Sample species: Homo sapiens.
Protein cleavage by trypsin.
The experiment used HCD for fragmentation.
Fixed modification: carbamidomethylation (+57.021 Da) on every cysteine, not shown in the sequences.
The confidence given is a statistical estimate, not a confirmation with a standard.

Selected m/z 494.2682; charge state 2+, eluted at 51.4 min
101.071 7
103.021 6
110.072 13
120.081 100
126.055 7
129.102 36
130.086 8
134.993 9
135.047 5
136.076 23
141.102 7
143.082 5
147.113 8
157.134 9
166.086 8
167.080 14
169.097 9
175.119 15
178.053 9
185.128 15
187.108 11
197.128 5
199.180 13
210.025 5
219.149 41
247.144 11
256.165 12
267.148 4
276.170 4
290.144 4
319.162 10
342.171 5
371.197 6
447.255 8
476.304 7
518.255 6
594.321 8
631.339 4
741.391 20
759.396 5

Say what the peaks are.
120.081 is Imm-F, 129.102 is y1-H2O, 130.086 is y1-NH3, 147.113 is y1, 219.149 is a2, 247.144 is b2, 276.170 is internal FK, 319.162 is y3, 371.197 is y6++, 447.255 is y4, 594.321 is y5, 741.391 is y6

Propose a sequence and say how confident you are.
FVFFKGDK
How sure: confident

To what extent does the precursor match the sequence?
Error -0.7 ppm vs. calculated m/z 494.2686.